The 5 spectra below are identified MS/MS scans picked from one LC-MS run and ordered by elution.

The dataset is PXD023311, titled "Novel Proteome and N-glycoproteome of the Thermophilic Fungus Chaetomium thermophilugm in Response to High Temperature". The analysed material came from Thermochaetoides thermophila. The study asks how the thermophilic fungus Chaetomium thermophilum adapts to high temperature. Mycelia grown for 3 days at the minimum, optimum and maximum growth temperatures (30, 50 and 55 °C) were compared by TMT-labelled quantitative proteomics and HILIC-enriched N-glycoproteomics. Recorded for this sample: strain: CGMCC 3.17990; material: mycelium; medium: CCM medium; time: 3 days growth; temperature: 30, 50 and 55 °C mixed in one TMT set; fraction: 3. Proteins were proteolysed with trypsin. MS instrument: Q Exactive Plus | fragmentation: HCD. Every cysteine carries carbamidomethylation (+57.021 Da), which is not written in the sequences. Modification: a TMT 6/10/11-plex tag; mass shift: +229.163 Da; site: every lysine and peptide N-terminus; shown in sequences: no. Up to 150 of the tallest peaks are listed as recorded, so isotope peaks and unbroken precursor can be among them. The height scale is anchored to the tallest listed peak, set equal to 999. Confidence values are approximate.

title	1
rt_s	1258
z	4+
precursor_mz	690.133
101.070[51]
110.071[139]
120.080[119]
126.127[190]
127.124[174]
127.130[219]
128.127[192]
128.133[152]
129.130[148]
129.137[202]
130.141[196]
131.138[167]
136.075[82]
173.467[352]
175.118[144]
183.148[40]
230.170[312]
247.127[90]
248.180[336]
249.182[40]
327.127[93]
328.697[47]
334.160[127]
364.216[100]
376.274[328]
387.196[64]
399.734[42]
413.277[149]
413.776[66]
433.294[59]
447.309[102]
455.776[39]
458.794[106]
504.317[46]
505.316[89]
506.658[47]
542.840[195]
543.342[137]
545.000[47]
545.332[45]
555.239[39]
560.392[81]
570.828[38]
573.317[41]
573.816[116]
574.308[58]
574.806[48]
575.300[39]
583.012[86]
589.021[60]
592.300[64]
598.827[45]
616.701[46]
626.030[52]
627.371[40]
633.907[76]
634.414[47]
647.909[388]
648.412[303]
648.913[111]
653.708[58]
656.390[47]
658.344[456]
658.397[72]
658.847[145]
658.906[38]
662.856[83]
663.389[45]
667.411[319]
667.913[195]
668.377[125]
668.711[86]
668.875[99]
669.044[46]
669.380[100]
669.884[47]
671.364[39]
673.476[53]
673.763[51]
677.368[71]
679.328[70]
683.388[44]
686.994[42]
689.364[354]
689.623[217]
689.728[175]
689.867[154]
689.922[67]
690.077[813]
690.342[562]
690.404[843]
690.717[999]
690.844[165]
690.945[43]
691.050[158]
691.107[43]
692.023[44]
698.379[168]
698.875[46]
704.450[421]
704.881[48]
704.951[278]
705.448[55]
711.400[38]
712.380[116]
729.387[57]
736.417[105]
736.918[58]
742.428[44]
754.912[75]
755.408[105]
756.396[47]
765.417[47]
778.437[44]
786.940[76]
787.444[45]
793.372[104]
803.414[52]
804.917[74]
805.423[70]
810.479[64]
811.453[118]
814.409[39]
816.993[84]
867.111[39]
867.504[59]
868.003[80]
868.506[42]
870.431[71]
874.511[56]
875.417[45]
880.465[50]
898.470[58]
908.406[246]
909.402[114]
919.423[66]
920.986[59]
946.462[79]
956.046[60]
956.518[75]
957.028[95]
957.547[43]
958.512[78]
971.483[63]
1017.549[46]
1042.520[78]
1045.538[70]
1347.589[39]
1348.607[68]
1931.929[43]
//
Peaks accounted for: 704.450 b9++; 647.909 b8++; 230.170 cleaved tag; 648.412 b8++ 13C; 704.951 b9++ 13C; 908.406 y8+; 127.130 tag reporter; 129.137 tag reporter; 130.141 tag reporter; 542.840 b6++; 128.127 tag reporter; 126.127 tag reporter; 127.124 tag reporter; 131.138 tag reporter; 128.133 tag reporter; 129.130 tag reporter; 175.118 y1+; 543.342 b6++ 13C; 909.402 y8+ 13C; 648.913 b8++ 13C2; 458.794 b4++; 793.372 y7+; 327.127 internal-PDN; 868.003 b12++ 13C; 679.328 y6+; 810.479 b11++; 592.300 y5+; 387.196 y3-NH3+; 867.504 b12++; 705.448 b9++ 13C2; 101.070 immonium Q; 868.506 b12++ 13C2; 1347.589 y12+; 555.239 internal-PDNID
Proposed sequence: SELKPAPILPDNIDNSSTTQR via the M+3 peak (very high)
Modifications: only the fixed ones
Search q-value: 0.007
From protein: MARVEL domain-containing protein (CTHT_0065350, G0SG78)
Stretches of unproven order: S1-K4, P5-A6, P7-I8, P10-D11, S17-Q20

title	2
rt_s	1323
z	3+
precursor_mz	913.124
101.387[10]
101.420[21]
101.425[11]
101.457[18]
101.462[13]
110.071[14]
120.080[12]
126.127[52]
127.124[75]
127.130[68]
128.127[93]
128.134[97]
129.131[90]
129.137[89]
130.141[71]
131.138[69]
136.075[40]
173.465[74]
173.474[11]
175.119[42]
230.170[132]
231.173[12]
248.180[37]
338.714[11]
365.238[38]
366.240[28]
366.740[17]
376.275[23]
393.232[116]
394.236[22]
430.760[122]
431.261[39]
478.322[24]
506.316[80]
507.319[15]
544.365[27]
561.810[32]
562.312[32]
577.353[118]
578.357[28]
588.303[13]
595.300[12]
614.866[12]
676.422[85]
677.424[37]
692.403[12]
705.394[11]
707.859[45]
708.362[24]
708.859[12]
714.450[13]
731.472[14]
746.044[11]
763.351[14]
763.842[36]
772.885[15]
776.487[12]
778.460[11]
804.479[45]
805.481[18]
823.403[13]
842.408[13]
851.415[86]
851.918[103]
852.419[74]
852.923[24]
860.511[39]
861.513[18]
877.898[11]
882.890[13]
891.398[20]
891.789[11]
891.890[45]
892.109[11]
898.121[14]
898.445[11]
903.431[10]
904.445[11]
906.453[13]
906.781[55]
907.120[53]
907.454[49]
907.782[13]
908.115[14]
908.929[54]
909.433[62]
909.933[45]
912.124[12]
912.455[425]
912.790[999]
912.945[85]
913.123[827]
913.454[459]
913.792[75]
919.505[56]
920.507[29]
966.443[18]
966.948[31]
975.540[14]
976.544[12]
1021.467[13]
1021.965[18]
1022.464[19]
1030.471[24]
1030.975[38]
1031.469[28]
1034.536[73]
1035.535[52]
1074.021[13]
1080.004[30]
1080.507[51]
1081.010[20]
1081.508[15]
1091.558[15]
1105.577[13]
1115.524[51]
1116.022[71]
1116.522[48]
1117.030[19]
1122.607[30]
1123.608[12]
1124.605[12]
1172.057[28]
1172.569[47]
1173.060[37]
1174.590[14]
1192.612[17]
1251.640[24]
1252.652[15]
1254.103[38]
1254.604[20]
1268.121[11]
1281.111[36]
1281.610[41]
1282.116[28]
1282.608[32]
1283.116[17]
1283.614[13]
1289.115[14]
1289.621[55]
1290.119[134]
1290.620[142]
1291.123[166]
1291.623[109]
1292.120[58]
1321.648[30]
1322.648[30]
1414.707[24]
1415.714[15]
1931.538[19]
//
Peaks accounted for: 912.790 prec+++ 13C; 913.123 prec+++ 13C2; 913.454 prec+++ 13C3; 912.455 prec+++; 230.170 cleaved tag; 430.760 y5++; 577.353 b3+; 393.232 b1+; 851.918 y12++ 13C; 128.134 tag reporter; 128.127 tag reporter; 129.131 tag reporter; 129.137 tag reporter; 851.415 y12++; 676.422 b4+; 506.316 b2+; 127.124 tag reporter; 852.419 y12++ 13C2; 1034.536 b7+; 1116.022 y17++ 13C; 130.141 tag reporter; 131.138 tag reporter; 127.130 tag reporter; 909.433 y13++ 13C; 919.505 b6+; 906.781 prec-NH3+++; 908.929 y13++; 907.120 prec-NH3+++ 13C; 1035.535 b7+ 13C; 126.127 tag reporter; 1080.507 y16++ 13C; 1115.524 y17++; 907.454 prec-NH3+++ 13C2; 1116.522 y17++ 13C2; 1172.569 y18++ 13C; 804.479 b5+; 909.933 y13++ 13C2; 707.859 y9++; 175.119 y1+; 1281.610 b18++ 13C; 136.075 immonium Y; 860.511 y5+; 431.261 y5++ 13C; 1030.975 y15++ 13C; 365.238 a1+; 677.424 b4+ 13C; 1173.060 y18++ 13C2; 1281.111 b18++; 562.312 y7++ 13C; 1282.608 b18++ 13C3; 561.810 y7++; 966.948 y14++ 13C; 1080.004 y16++; 1122.607 y7+; 1322.648 b10+ 13C; 1321.648 b10+; 920.507 b6+ 13C; 578.357 b3+ 13C; 1172.057 y18++; 1031.469 y15++ 13C2; 1282.116 b18++ 13C2; 478.322 a2+; 1030.471 y15++; 708.362 y9++ 13C; 1414.707 y9+; 852.923 y12++ 13C3; 1251.640 y8+; 394.236 b1+ 13C; 1081.010 y16++ 13C2; 1022.464 y15-NH3++ 13C; 1117.030 y17++ 13C3; 966.443 y14++; 1021.965 y15-NH3++; 861.513 y5+ 13C; 805.481 b5+ 13C; 1192.612 b9+; 1081.508 y16++ 13C3; 507.319 b2+ 13C; 1252.652 y8+ 13C; 1091.558 b8+; 1415.714 y9+ 13C; 975.540 y6+; 1174.590 b9-H2O+; 731.472 y4+; 906.453 prec-H2O+++; 842.408 y12-H2O++; 1105.577 y7-NH3+; 1021.467 y15-H2O++; 907.782 prec-NH3+++ 13C3; 714.450 y4-NH3+; 120.080 immonium F; 976.544 y6+ 13C; 1124.605 y7+ 13C2; 776.487 a5+; 1123.608 y7+ 13C; 231.173 cleaved tag 13C; 708.859 y9++ 13C2
Proposed sequence: YIAVQDDGTEYEFDEAQKR via the M+2 peak (very high)
Modifications: only the fixed ones
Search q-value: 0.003
From protein: RRM domain-containing protein (CTHT_0057890, G0SCN8)
Stretches of unproven order: A16-K18

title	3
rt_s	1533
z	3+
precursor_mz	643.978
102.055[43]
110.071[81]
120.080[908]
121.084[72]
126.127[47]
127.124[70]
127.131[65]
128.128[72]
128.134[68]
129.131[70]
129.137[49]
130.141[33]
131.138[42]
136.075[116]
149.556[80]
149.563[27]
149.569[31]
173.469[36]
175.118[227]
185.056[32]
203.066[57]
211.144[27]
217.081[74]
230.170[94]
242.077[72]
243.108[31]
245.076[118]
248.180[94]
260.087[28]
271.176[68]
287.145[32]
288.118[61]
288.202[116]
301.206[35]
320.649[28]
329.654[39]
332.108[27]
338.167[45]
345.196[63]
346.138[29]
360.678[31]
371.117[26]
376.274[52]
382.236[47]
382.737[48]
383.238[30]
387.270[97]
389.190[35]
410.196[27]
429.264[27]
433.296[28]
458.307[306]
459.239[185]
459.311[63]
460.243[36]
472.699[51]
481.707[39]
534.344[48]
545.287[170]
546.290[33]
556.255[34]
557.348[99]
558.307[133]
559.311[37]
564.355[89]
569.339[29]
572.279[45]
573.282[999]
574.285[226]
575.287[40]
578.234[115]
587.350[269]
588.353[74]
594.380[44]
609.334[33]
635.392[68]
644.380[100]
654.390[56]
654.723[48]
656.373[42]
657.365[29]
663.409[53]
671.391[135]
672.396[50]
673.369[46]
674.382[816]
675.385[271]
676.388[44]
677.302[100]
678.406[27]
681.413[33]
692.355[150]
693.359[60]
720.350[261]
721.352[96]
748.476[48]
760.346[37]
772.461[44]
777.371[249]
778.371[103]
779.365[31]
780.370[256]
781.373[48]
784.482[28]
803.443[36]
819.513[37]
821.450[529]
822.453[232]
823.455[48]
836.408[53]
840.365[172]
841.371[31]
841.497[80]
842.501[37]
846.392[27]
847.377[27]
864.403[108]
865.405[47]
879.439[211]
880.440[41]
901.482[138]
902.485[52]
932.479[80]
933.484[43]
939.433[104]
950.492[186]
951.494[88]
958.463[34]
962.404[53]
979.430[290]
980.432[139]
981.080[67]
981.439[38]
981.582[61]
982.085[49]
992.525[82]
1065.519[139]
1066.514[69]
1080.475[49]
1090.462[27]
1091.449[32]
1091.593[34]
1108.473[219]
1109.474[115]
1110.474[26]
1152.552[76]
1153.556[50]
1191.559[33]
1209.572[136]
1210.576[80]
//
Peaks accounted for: 573.282 b3+; 120.080 immonium F; 674.382 y6+; 821.450 y7+; 458.307 y4+; 979.430 b7+; 675.385 y6+ 13C; 587.350 y5+; 720.350 b4+; 777.371 b5+; 822.453 y7+ 13C; 175.118 y1+; 574.285 b3+ 13C; 1108.473 b8+; 950.492 y8+; 459.239 b2+; 545.287 a3+; 692.355 a4+; 1065.519 y9+; 980.432 b7+ 13C; 1209.572 y11+; 245.076 internal-DE; 288.202 y2+; 1109.474 b8+ 13C; 864.403 b6+; 778.371 b5+ 13C; 387.270 y3+; 721.352 b4+ 13C; 230.170 cleaved tag; 951.494 y8+ 13C; 1210.576 y11+ 13C; 932.479 y8-H2O+; 1152.552 y10+; 217.081 internal-SE; 588.353 y5+ 13C; 128.128 tag reporter; 242.077 internal-GSD-H2O; 121.084 immonium F 13C; 127.124 tag reporter; 129.131 tag reporter; 1066.514 y9+ 13C; 128.134 tag reporter; 271.176 y2-NH3+; 127.131 tag reporter; 345.196 b1+; 459.311 y4+ 13C; 288.118 internal-SEA; 693.359 a4+ 13C; 203.066 internal-SD; 836.408 a6+; 962.404 b7-NH3+; 1153.556 y10+ 13C; 129.137 tag reporter; 1080.475 a8+; 823.455 y7+ 13C2; 126.127 tag reporter; 865.405 b6+ 13C; 676.388 y6+ 13C2; 933.484 y8-H2O+ 13C; 102.055 immonium E; 131.138 tag reporter; 656.373 y6-H2O+; 575.287 b3+ 13C2; 981.439 b7+ 13C2; 760.346 b5-NH3+; 803.443 y7-H2O+; 460.243 b2+ 13C; 556.255 b3-NH3+; 546.290 a3+ 13C; 1191.559 y11-H2O+; 130.141 tag reporter; 1091.449 b8-NH3+; 185.056 internal-SD-H2O; 569.339 y5-H2O+; 260.087 internal-GSD; 847.377 b6-NH3+; 332.108 internal-SDE; 1090.462 b8-H2O+; 846.392 b6-H2O+; 1110.474 b8+ 13C2
Proposed sequence: DNNFGSDEFSEAVLR via the M+1 peak (very high)
Modifications: only the fixed ones
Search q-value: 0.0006
From protein: RNB domain-containing protein (CTHT_0027950, G0S7F4)
Stretches of unproven order: none

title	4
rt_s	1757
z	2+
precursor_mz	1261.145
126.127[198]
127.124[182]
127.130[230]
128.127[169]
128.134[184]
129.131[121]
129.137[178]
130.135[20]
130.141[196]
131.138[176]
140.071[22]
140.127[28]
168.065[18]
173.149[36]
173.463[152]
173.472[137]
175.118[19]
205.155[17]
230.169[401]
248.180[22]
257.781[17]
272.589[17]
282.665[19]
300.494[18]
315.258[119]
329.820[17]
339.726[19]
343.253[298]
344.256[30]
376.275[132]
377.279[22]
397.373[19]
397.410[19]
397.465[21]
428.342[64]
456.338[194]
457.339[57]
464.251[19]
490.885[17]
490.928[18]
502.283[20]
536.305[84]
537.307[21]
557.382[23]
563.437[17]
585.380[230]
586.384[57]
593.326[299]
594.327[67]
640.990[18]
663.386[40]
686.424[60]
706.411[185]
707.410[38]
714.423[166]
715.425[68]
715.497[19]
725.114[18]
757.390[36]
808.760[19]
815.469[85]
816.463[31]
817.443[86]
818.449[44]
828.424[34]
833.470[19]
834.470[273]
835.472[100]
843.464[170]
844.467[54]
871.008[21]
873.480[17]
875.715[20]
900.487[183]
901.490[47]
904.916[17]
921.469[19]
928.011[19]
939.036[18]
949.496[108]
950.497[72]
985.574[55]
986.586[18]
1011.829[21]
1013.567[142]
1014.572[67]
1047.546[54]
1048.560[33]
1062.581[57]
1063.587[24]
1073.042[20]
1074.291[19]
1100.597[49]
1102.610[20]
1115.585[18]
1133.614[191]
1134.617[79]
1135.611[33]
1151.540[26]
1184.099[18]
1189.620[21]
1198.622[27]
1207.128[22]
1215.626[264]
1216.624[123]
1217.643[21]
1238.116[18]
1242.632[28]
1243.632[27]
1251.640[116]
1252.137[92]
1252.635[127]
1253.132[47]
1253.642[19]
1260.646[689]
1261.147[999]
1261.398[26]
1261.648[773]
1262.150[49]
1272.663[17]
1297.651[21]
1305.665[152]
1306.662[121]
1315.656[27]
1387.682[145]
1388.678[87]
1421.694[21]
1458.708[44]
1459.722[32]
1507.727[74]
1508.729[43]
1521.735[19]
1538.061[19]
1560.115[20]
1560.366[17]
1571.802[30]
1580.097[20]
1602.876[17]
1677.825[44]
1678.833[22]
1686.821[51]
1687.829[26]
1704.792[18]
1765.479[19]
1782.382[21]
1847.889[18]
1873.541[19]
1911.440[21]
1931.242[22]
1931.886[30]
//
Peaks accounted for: 1261.147 prec++ 13C; 1261.648 prec++ 13C2; 1260.646 prec++; 230.169 cleaved tag; 593.326 y3+; 343.253 b1+; 834.470 y5+; 1215.626 b9+; 585.380 b3+; 127.130 tag reporter; 126.127 tag reporter; 130.141 tag reporter; 456.338 b2+; 1133.614 y8+; 706.411 y4+; 128.134 tag reporter; 900.487 b6+; 127.124 tag reporter; 129.137 tag reporter; 131.138 tag reporter; 843.464 b5+; 128.127 tag reporter; 714.423 b4+; 1305.665 y10+; 1387.682 b11+; 1013.567 b7+; 376.275 y1+; 1252.635 prec-H2O++ 13C2; 1216.624 b9+ 13C; 1306.662 y10+ 13C; 129.131 tag reporter; 315.258 a1+; 1251.640 prec-H2O++; 949.496 y6+; 835.472 y5+ 13C; 1252.137 prec-H2O++ 13C; 1388.678 b11+ 13C; 817.443 y5-NH3+; 815.469 a5+; 536.305 y2+; 1134.617 y8+ 13C; 1507.727 y12+; 950.497 y6+ 13C; 715.425 b4+ 13C; 1014.572 b7+ 13C; 594.327 y3+ 13C; 428.342 a2+; 686.424 a4+; 1062.581 y7+; 586.384 b3+ 13C; 457.339 b2+ 13C; 985.574 a7+; 844.467 b5+ 13C; 1686.821 b14+; 1262.150 prec++ 13C3; 1100.597 b8+; 1253.132 prec-H2O++ 13C3; 901.490 b6+ 13C; 1458.708 b12+; 1677.825 y14+; 818.449 y5-NH3+ 13C; 1508.729 y12+ 13C; 707.410 y4+ 13C; 1135.611 y8+ 13C2; 1459.722 b12+ 13C; 344.256 b1+ 13C; 1571.802 b13+; 1687.829 b14+ 13C; 1063.587 y7+ 13C; 557.382 a3+; 1678.833 y14+ 13C; 377.279 y1+ 13C; 537.307 y2+ 13C; 130.135 tag reporter; 986.586 a7+ 13C
Proposed sequence: LIEEEGLSDGDALDQLGCK via the M+1 peak (very high)
Modifications: only the fixed ones
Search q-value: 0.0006
From protein: DNA-directed RNA polymerases I, II, and III subunit RPABC5 (CTHT_0058280, G0SCS7)
Stretches of unproven order: G10-D11

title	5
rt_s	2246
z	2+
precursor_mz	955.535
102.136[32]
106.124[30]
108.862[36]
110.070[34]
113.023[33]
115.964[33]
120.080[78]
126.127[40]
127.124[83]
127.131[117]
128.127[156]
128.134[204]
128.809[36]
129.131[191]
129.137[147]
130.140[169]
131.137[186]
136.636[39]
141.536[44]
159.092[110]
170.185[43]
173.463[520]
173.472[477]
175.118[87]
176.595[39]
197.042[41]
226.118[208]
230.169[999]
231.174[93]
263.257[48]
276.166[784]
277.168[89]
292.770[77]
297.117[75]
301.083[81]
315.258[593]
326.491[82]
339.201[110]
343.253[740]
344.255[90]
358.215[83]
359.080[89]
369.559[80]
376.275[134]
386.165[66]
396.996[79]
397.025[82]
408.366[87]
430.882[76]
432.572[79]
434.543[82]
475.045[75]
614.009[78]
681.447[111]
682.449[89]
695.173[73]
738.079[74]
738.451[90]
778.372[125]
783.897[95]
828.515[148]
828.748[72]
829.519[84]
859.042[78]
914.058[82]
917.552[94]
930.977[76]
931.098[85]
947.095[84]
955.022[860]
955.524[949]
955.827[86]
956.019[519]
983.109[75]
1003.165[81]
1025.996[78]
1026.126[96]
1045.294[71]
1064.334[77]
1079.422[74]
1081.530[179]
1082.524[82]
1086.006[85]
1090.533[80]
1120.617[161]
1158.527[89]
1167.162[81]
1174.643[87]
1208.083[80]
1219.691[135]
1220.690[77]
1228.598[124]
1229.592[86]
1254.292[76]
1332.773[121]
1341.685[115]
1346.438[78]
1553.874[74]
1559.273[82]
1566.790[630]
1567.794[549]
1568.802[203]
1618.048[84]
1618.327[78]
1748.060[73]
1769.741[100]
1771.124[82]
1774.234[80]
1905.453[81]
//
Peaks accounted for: 230.169 cleaved tag; 955.524 prec++ 13C; 955.022 prec++; 276.166 y2+; 343.253 b1+; 1566.790 y12+; 315.258 a1+; 1567.794 y12+ 13C; 956.019 prec++ 13C2; 128.134 tag reporter; 1568.802 y12+ 13C2; 129.131 tag reporter; 131.137 tag reporter; 1081.530 y8+; 130.140 tag reporter; 1120.617 b7+; 128.127 tag reporter; 828.515 b5+; 129.137 tag reporter; 1219.691 b8+; 778.372 internal-PQLFYE; 1228.598 y9+; 1332.773 b9+; 127.131 tag reporter; 1341.685 y10+; 681.447 b4+; 159.092 immonium W; 339.201 internal-PQL; 783.897 y12++; 231.174 cleaved tag 13C; 344.255 b1+ 13C; 277.168 y2+ 13C; 682.449 b4+ 13C; 175.118 y1+; 1229.592 y9+ 13C; 829.519 b5+ 13C; 127.124 tag reporter; 1082.524 y8+ 13C; 120.080 immonium F; 1220.690 b8+ 13C; 126.127 tag reporter
Proposed sequence: LPQLFYEVIWDTR via the M+1 peak (high)
Modifications: only the fixed ones
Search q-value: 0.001
From protein: CBM1 domain-containing protein (CTHT_0021880, G0S3N4)
Stretches of unproven order: P2-Q3, Y6-E7, W10-D11